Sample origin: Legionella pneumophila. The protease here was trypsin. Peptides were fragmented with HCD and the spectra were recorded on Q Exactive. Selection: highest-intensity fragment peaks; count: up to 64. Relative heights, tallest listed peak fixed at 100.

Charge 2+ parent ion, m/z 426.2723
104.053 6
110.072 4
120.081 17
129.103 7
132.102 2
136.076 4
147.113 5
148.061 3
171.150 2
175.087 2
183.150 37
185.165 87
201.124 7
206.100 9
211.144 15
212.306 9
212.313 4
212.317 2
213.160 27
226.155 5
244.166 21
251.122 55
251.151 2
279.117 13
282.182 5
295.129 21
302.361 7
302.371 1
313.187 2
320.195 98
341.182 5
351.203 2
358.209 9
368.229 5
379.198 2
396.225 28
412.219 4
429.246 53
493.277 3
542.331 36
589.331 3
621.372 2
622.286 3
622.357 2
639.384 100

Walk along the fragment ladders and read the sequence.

A precursor at m/z 426.2723 with charge 2+ means a neutral mass of 850.530 Da.

Stepping through the y ions from the C-terminus, beginning from water plus a proton (19.018):
y1 147.113: +128.095 = K
y2 244.166: +97.053 = P
y3 358.209: +114.043 = N
y4 429.246: +71.037 = A
y5 542.331: +113.085 = L/I
y6 639.384: +97.053 = P
From the last y ion to the intact peptide (MH+): 212.15 = perhaps L/I + V (order unknown)

Combined: [212.15 Da]PLANPK. These steps give only the mass of each gap. Any L could be I.

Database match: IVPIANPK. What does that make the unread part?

- IV: calculated 212.152, observed 212.15
Peptide mass: 850.528 Da (calculated).

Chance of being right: 0.99
Peak assignments: 147.113 y_1 | 244.166 y_2 | 358.209 y_3 | 429.246 y_4 | 542.331 y_5 | 639.384 y_6 | 320.195 y_6^2 | 213.160 b_2 | 129.103 y_1-H2O | 226.155 y_2-H2O | 341.182 y_3-NH3 | 412.219 y_4-NH3 | 622.357 y_6-NH3 | 185.165 a_2 | 183.150 internal PI-CO | 211.144 internal PI | 282.182 internal PIA | 396.225 internal PIAN | 493.277 internal PIANP